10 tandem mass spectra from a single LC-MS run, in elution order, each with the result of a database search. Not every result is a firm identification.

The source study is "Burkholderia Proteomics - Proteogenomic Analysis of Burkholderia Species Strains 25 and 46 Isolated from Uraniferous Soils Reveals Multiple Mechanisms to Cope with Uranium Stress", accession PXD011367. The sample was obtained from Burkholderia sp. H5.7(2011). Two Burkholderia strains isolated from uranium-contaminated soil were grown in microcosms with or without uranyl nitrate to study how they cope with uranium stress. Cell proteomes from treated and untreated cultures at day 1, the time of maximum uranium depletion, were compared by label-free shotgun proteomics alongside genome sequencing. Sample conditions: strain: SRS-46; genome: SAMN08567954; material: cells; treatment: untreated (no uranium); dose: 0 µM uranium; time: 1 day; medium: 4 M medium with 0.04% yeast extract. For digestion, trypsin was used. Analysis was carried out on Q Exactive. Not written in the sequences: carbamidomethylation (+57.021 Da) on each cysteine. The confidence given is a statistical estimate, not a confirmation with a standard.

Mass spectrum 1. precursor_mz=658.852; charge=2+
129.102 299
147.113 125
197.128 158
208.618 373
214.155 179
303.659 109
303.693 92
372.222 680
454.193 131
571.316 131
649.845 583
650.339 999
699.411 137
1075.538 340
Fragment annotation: 129.102 y1-H2O | 147.113 y1 | 214.155 a2 | 372.222 y4 | 454.193 b4-NH3 | 571.316 y6 | 649.845 precursor-H2O²⁺ | 650.339 precursor-NH3²⁺ | 699.411 y7 | 1075.538 y10
Proposed peptide: QLNDFKAQPGAK
Posterior probability: 0.90
Mods: none
Bond coverage: 5 of 11
Precursor neutral mass: 1315.689 Da

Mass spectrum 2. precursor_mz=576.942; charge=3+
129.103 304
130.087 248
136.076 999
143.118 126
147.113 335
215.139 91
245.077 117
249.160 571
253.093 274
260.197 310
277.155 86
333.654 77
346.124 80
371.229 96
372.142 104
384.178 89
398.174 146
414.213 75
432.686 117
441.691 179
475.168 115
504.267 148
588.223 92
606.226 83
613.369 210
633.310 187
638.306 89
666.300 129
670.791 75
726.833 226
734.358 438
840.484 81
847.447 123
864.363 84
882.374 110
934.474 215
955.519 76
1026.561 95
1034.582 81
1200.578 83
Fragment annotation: 129.103 y1-H2O | 130.087 y1-NH3 | 136.076 Imm-Y | 147.113 y1 | 215.139 internal LT | 245.077 internal ED | 249.160 a2 | 253.093 internal HD | 260.197 y2 | 277.155 b2 | 333.654 b5²⁺ | 346.124 internal TED | 371.229 y3-H2O | 398.174 b6²⁺ | 414.213 b3 | 432.686 b7-H2O²⁺ | 441.691 b7²⁺ | 475.168 internal TEDE | 504.267 y4 | 633.310 y5 | 638.306 a5 | 666.300 b5 | 670.791 b11²⁺ | 726.833 y12²⁺ | 734.358 y6 | 847.447 y7 | 864.363 b7-H2O | 882.374 b7 | 934.474 y8 | 1200.578 y10
Proposed peptide: YLHDHESLTEDEIK
Posterior probability: 0.99
Mods: none
Bond coverage: 12 of 13
Precursor neutral mass: 1727.804 Da

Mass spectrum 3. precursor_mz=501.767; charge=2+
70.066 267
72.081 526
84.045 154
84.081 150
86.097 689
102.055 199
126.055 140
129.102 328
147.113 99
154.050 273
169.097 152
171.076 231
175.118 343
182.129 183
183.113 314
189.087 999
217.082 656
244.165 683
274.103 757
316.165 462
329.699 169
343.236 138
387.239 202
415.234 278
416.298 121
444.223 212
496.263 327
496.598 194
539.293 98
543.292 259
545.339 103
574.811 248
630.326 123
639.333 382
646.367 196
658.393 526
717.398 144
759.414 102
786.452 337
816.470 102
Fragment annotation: 70.066 Imm-P | 72.081 Imm-V | 84.045 Imm-E-H2O | 84.081 Imm-K-NH3 | 102.055 Imm-E | 129.102 y1-H2O | 147.113 y1 | 169.097 internal AP | 189.087 a2 | 217.082 b2 | 244.165 y2 | 274.103 b3 | 316.165 internal PAF | 329.699 y6²⁺ | 343.236 y3 | 415.234 internal PAFV | 658.393 y6 | 786.452 y8
Proposed peptide: SEGAPAFVPK
Posterior probability: 0.99
Mods: none
Bond coverage: 6 of 9
Precursor neutral mass: 1001.519 Da

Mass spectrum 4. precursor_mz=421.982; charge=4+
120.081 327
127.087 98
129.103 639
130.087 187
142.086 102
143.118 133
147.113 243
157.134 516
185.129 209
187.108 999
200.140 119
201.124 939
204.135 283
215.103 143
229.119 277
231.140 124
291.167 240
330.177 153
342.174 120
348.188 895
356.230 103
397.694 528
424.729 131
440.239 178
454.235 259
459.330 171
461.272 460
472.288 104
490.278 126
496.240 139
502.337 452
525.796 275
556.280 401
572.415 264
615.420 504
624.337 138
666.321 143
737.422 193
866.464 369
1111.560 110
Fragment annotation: 120.081 Imm-F | 129.103 y1-H2O | 130.087 y1-NH3 | 147.113 y1 | 187.108 y2-NH3 | 201.124 internal EV-CO | 204.135 y2 | 229.119 internal EV | 231.140 y5²⁺ | 291.167 y3 | 330.177 y4-H2O | 348.188 y4 | 397.694 b7²⁺ | 454.235 b8²⁺ | 461.272 y5 | 556.280 b10²⁺ | 666.321 b6 | 1111.560 b10
Proposed peptide: KEVGDHQLFGILGSGK
Posterior probability: 0.99
Mods: none
Bond coverage: 9 of 15
Precursor neutral mass: 1683.899 Da

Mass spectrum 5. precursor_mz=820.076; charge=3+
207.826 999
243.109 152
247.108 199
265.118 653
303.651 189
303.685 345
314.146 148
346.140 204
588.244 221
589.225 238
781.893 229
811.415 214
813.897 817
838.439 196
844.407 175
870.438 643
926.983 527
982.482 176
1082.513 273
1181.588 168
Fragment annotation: 243.109 internal NQ | 265.118 a2 | 314.146 internal ANQ | 346.140 b3-H2O | 588.244 b5-H2O | 589.225 b5-NH3 | 781.893 y15-CH4SO²⁺ | 813.897 y15²⁺ | 838.439 y16-CH4SO²⁺ | 844.407 y8 | 870.438 y16²⁺ | 926.983 y17²⁺ | 1082.513 y10 | 1181.588 y11
Proposed peptide: EYANQILGM[Oxidation]QLVTHQTGPEGQK
Posterior probability: 0.90
Mods: oxidation on M9
Bond coverage: 6 of 21
Precursor neutral mass: 2457.206 Da

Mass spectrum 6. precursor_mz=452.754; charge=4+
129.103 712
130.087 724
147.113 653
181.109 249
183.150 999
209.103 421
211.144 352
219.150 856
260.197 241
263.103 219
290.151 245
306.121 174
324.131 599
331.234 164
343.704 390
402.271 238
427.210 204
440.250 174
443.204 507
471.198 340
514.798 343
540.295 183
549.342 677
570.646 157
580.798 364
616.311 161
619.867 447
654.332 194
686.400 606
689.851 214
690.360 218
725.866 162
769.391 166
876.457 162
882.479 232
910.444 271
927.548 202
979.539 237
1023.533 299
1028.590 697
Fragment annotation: 129.103 y1-H2O | 130.087 y1-NH3 | 147.113 y1 | 181.109 internal AH-CO | 183.150 internal PI-CO | 209.103 internal AH | 211.144 internal PI | 219.150 a2 | 260.197 y2 | 263.103 internal FD | 290.151 internal FAA | 324.131 internal DAH | 331.234 y3 | 343.704 y6²⁺ | 402.271 y4 | 427.210 internal HFAA | 440.250 internal PITGA | 471.198 internal FDAH | 514.798 y10²⁺ | 549.342 y5 | 619.867 y12²⁺ | 686.400 y6 | 927.548 y9 | 1028.590 y10
Proposed peptide: VFDAHPITGAIHFAALK
Posterior probability: 0.99
Mods: none
Bond coverage: 9 of 16
Precursor neutral mass: 1806.987 Da

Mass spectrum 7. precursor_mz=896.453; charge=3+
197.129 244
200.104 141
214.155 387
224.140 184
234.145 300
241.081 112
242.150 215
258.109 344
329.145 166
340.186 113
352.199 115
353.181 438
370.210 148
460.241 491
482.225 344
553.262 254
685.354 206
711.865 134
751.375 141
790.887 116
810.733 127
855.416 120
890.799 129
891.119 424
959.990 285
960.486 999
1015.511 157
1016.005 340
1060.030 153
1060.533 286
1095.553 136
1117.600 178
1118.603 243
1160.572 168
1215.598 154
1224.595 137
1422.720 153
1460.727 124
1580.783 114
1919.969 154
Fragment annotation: 200.104 internal AQ | 214.155 a2 | 224.140 b2-H2O | 234.145 y2 | 242.150 b2 | 258.109 internal QE | 329.145 internal QEA | 340.186 internal PIE | 352.199 b3-H2O | 353.181 b3-NH3 | 370.210 b3 | 460.241 y4 | 482.225 b4-NH3 | 553.262 b5-NH3 | 685.354 y7 | 751.375 b7-H2O | 959.990 y17²⁺ | 1117.600 y10 | 1118.603 y10 isotope | 1215.598 y11-NH3
Proposed peptide: QLQEAAQPIEFEADLRYPGAPESK
Posterior probability: 0.90
Mods: none
Bond coverage: 7 of 23
Precursor neutral mass: 2686.337 Da

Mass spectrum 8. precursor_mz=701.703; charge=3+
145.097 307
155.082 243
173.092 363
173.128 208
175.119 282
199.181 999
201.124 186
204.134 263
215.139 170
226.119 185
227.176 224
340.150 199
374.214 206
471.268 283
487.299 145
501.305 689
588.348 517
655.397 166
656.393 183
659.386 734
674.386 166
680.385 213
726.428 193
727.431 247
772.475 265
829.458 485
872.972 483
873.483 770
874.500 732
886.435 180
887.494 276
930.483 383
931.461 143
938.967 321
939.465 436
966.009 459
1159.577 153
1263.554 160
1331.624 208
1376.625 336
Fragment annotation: 199.181 a2 | 204.134 y2 | 227.176 b2 | 501.305 y5 | 938.967 y16²⁺ | 939.465 y16²⁺ isotope
Proposed peptide: LINDDVWNRDTFIPTVGK
Posterior probability: 0.60
Lower-ranked matches: another sequence or form, 0.40
Precursor neutral mass: 2102.087 Da

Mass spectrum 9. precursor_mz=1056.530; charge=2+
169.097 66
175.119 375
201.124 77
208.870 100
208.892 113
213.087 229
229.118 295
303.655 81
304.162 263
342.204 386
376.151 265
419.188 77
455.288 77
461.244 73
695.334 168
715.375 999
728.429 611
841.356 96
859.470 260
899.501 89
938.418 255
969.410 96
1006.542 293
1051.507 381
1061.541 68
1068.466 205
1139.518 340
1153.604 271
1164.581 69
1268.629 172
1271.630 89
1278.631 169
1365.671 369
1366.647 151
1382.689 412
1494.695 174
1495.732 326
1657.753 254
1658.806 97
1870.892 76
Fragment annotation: 175.119 y1 | 201.124 a2 | 229.118 b2 | 304.162 y2 | 342.204 b3 | 419.188 y3 | 455.288 b4 | 695.334 y5 | 938.418 y7 | 1051.507 y8 | 1061.541 b9 | 1164.581 y9 | 1271.630 b11-NH3 | 1278.631 y10 | 1365.671 y11 | 1494.695 y12 | 1657.753 y13
Proposed peptide: DLILYESNIINEYIDER
Posterior probability: 0.99
Mods: none
Bond coverage: 13 of 16
Precursor neutral mass: 2111.045 Da

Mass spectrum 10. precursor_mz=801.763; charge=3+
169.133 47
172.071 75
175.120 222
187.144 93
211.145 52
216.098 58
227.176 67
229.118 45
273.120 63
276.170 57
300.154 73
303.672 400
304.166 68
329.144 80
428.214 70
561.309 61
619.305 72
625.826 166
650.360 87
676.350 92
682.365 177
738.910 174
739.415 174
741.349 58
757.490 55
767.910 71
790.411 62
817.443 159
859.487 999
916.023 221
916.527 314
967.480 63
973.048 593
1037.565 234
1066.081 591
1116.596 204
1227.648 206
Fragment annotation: 172.071 b2 | 175.120 y1 | 216.098 internal NT | 227.176 internal LL | 229.118 internal LD | 273.120 b3 | 329.144 internal DNV | 428.214 internal DNVV | 561.309 y9²⁺ | 625.826 y10²⁺ | 650.360 y5 | 682.365 y11²⁺ | 738.910 y12²⁺ | 739.415 y12²⁺ isotope | 859.487 y14²⁺ | 916.023 y15²⁺ | 916.527 y15²⁺ isotope | 973.048 y16²⁺ | 1037.565 y17²⁺ | 1066.081 y18²⁺ | 1116.596 y19²⁺
Proposed peptide: GNTGENLLQLLESRLDNVVYR
Posterior probability: 0.99
Mods: none
Bond coverage: 12 of 20
Precursor neutral mass: 2402.267 Da